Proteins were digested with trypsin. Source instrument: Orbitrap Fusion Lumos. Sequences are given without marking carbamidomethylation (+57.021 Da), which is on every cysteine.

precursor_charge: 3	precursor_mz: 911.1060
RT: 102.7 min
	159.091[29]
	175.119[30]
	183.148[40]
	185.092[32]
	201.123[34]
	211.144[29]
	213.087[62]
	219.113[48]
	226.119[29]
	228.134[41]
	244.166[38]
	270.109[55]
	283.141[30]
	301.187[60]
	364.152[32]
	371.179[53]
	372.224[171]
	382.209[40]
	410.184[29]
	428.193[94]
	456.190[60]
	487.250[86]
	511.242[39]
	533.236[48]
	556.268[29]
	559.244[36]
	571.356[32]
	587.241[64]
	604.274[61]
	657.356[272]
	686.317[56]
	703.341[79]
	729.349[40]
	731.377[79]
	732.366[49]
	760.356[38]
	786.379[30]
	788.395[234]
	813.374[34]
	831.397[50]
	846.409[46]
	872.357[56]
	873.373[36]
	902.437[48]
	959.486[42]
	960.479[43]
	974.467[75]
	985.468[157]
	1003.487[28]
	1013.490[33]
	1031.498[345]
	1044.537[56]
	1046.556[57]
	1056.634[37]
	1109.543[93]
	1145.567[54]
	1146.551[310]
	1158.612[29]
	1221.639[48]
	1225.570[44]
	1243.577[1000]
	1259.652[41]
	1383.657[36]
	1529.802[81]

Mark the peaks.
y12 at 1243.577, y10 at 1031.498, y7 at 657.356, y8 at 788.395, y4 at 372.224, b11-H2O at 985.468, y5 at 487.250, b7 at 703.341, b6-NH3 at 587.241, PD internal at 213.087, b6 at 604.274, PDGW internal at 456.190, y3 at 301.187, b7-NH3 at 686.317, PDG internal at 270.109, b9 at 831.397, a8 at 732.366, b2 at 219.113, b5 at 533.236, b10 at 902.437, y12-H2O at 1225.570, AVG internal at 228.134, IP-CO internal at 183.148, y2 at 244.166, b8 at 760.356, TV internal at 201.123, y10-H2O at 1013.490, PD-CO internal at 185.092, immonium W at 159.091, IP internal at 211.144, AGP internal at 226.119, b11 at 1003.487

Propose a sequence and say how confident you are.
FAENAAVGAATVESGIPDGWMGLDAGPK (high, 99%)

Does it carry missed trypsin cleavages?
No.

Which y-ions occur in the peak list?
y2, y3, y4, y5, y7, y8, y10 and y12.

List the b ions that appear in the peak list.
b2, b5, b6, b7, b8, b9, b10 and b11.